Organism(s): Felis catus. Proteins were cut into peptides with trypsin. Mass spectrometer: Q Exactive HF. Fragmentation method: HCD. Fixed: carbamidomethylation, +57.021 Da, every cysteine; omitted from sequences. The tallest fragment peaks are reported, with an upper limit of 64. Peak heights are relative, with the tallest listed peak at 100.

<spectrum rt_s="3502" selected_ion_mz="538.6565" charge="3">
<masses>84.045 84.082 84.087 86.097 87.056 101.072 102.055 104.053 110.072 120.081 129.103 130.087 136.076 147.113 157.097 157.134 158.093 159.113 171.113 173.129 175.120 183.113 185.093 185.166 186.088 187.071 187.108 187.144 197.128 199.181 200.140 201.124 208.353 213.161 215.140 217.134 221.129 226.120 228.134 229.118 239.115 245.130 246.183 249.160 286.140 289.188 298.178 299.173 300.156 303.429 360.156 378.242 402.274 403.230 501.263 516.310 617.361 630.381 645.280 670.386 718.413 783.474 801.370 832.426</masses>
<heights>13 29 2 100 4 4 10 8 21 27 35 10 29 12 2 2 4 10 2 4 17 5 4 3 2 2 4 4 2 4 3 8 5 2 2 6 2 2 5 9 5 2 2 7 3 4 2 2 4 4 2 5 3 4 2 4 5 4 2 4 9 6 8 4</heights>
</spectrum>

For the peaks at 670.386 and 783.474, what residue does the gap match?
The peaks are 113.088 apart, matching leucine or isoleucine (L/I) with residue mass 113.084.

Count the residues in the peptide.
15 residues long.

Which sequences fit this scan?
KKNLGELITTLNAAK
Match confidence: near certain, 99%

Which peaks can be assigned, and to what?
84.045: imm E-18
84.082: imm K-17
86.097: imm L/I
87.056: imm N
102.055: imm E
129.103: b2^2+
130.087: y1-17
147.113: y1
200.140: y2-18
201.124: y2-17
289.188: y3
299.173: int. LNA
300.156: int. LGE
403.230: y4
516.310: y5
617.361: y6
670.386: b6
718.413: y7
783.474: b7

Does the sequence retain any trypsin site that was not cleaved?
Missed cleavage count: 2; located after K1 and K2.